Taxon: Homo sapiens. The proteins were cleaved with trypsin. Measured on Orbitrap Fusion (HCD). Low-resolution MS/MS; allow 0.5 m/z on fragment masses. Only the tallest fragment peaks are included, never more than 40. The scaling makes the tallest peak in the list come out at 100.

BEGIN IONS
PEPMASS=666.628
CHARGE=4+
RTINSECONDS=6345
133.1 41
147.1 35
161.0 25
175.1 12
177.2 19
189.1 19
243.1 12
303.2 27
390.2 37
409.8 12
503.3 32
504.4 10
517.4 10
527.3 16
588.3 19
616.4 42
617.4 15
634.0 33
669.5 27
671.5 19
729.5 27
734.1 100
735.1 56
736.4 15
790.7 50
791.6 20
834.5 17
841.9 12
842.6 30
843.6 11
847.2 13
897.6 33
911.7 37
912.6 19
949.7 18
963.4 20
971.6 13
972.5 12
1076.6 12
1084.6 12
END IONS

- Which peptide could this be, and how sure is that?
  RTPLHAAAYLGDAEIIELLILSGAR, probability 0.99

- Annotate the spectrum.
  175.1 [y1], 303.2 [y3], 390.2 [y4], 409.8 [b8²⁺], 503.3 [y5], 504.4 [y5+i], 527.3 [b15³⁺], 588.3 [b5-NH3], 616.4 [y6], 617.4 [y6+i], 634.0 [b12²⁺], 669.5 [b13²⁺], 729.5 [y7], 734.1 [b14²⁺], 790.7 [b15²⁺], 841.9 [y16²⁺], 842.6 [y8], 843.6 [y8+i], 847.2 [b16²⁺], 911.7 [b17²⁺], 963.4 [b9-H2O], 971.6 [y9], 1076.6 [b10-H2O], 1084.6 [y10]

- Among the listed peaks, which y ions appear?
  y1, y3, y4, y5, y6, y7, y8, y9, y10 and y16.

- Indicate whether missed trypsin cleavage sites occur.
  1, located after R1.

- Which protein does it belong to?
  Serine/threonine-protein phosphatase 6 regulatory ankyrin repeat subunit A (ANKRD28, O15084), residues 42 to 66.

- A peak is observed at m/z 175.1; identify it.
  What appears at m/z 175.1 is y1, namely the last residue (R), charge 1+.